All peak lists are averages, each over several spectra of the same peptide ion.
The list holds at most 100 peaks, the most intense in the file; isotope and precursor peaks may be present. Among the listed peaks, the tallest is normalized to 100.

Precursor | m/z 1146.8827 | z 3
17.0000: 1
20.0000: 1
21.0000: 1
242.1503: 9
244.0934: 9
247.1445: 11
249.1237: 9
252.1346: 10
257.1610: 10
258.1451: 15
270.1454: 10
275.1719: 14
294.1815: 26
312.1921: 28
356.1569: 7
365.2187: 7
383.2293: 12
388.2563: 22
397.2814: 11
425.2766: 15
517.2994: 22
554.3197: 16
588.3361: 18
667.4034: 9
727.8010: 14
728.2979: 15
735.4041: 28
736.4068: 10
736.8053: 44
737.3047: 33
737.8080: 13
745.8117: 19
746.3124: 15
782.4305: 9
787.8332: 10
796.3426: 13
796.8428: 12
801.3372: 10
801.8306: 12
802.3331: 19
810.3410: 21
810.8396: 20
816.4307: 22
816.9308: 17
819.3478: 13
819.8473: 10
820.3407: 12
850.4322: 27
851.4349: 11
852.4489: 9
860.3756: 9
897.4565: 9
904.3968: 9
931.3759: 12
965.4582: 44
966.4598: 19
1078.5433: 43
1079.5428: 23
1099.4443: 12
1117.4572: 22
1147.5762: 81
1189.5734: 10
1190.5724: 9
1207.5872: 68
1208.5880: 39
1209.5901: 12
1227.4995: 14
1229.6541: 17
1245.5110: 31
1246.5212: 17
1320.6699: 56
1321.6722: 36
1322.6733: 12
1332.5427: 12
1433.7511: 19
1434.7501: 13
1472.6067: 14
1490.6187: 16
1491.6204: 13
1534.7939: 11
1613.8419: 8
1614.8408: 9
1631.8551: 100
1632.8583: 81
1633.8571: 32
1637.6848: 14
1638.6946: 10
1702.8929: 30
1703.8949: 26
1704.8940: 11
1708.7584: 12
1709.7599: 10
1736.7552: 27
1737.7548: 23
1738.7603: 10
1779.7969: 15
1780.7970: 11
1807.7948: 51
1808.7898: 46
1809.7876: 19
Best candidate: ENSEDAREWQSGTFVAPTLIELDDFAELQK 99%
Elemental formula: C151H228N38O54
Share of listed intensity explained: 88%
Bonds covered: 22 of 29
Interpreted peaks: y2 = 275.1719 | y3 = 388.2563 | y4 = 517.2994 | y5 = 588.3361 | y6 = 735.4041 | y7 = 850.4322 | y8 = 965.4582 | y9 = 1078.5433 | y10 = 1207.5872 | y11 = 1320.6699 | y12 = 1433.7511 | y13 = 1534.7939 | y14 = 1631.8551 | y14^2 = 816.4307 | y15 = 1702.8929 | b2 = 244.0934 | b7 = 802.3331 | b8 = 931.3759 | b9 = 1117.4572 | b10 = 1245.5110 | b11 = 1332.5427 | b13 = 1490.6187 | b13^2 = 745.8117 | b14 = 1637.6848 | b14^2 = 819.3478 | b15 = 1736.7552 | b16 = 1807.7948 | b16^2 = 904.3968 | y2-H2O = 257.1610 | y2-NH3 = 258.1451 | y10-H2O = 1189.5734 | y14-H2O = 1613.8419 | y14-NH3 = 1614.8408 | b9-H2O = 1099.4443 | b10-H2O = 1227.4995 | b13-H2O = 1472.6067 | b13-H2O^2 = 736.8053 | b14-H2O^2 = 810.3410 | b15-NH3^2 = 860.3756 | a15 = 1708.7584 | a16 = 1779.7969 | int. LQ = 242.1503 | int. FV = 247.1445 | int. TF = 249.1237 | int. APT-H2O = 252.1346 | int. APT = 270.1454 | int. PTL-H2O = 294.1815 | int. PTL = 312.1921 | int. APTL = 383.2293 | int. PTLI = 425.2766 | int. PTLIE = 554.3197 | int. PTLIEL = 667.4034 | y6 13C = 736.4068 | b13-H2O^2 13C = 737.3047 | b13-H2O^2 13C2 = 737.8080 | b13^2 13C = 746.3124 | b14-H2O^2 13C = 810.8396 | y14^2 13C = 816.9308 | b14^2 13C = 819.8473 | b14^2 13C2 = 820.3407 | y7 13C = 851.4349 | y7 13C2 = 852.4489 | y8 13C = 966.4598 | y9 13C = 1079.5428 | y10-H2O 13C = 1190.5724 | y10 13C = 1208.5880 | y10 13C2 = 1209.5901 | b10 13C = 1246.5212 | y11 13C = 1321.6722 | y11 13C2 = 1322.6733 | y12 13C = 1434.7501 | b13 13C = 1491.6204 | y14 13C = 1632.8583 | y14 13C2 = 1633.8571 | b14 13C = 1638.6946 | y15 13C = 1703.8949 | y15 13C2 = 1704.8940 | a15 13C = 1709.7599 | b15 13C = 1737.7548 | b15 13C2 = 1738.7603 | a16 13C = 1780.7970 | b16 13C = 1808.7898 | b16 13C2 = 1809.7876

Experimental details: The sample was obtained from Escherichia coli. Ion dissociation was performed by HCD.